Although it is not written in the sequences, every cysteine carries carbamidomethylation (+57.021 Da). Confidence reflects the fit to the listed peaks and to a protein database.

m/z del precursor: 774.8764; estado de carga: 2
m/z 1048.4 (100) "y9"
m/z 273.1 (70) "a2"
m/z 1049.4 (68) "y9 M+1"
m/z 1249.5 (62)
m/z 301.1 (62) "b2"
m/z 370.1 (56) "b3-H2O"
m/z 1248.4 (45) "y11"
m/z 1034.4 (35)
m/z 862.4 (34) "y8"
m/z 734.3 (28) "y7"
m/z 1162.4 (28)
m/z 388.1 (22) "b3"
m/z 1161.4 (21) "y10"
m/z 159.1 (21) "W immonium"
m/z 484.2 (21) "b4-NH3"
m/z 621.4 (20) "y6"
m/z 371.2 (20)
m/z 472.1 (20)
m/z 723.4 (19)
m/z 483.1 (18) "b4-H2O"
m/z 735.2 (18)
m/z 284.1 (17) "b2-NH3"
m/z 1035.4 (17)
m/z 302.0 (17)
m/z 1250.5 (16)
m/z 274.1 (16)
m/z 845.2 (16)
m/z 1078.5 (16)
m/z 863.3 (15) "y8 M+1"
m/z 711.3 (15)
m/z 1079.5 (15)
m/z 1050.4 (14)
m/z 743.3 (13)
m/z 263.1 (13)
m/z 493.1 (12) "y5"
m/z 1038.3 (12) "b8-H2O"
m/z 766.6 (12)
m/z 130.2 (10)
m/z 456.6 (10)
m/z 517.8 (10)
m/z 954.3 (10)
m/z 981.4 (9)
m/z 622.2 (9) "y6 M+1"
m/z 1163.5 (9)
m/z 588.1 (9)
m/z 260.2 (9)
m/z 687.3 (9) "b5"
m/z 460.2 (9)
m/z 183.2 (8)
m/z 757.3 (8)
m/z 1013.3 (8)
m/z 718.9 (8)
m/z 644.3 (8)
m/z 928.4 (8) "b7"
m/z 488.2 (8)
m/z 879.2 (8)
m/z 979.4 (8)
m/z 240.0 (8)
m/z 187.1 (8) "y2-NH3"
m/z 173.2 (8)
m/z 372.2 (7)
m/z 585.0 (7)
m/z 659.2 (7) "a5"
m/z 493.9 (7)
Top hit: NWSIWQIQDSSGK [secure]
Mods: none
Formula: C69H101N19O22
Intensity explained: 55%
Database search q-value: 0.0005
Residues whose order the peaks leave open: N1-W2, D9-K13

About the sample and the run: Organism(s): Sus scrofa domesticus. Explants homogenized in Tris with inhibitors, reduced with DTT, alkylated with iodoacetamide, GuHCl resuspension, trypsin digestion, C18 SPE; nanoLC on 50 cm EASY-Spray C18, 60 min gradient, Orbitrap Fusion Lumos DDA with CID ion-trap MS2. Conditions of this sample: material: articular cartilage explant; medium: SILAC DMEM with 10% dialyzed FBS, heavy arginine and lysine. Enzymatic digestion was performed using trypsin. MS instrument: Orbitrap Fusion Lumos | fragmentation: HCD. Fragment tolerance: 0.5 m/z.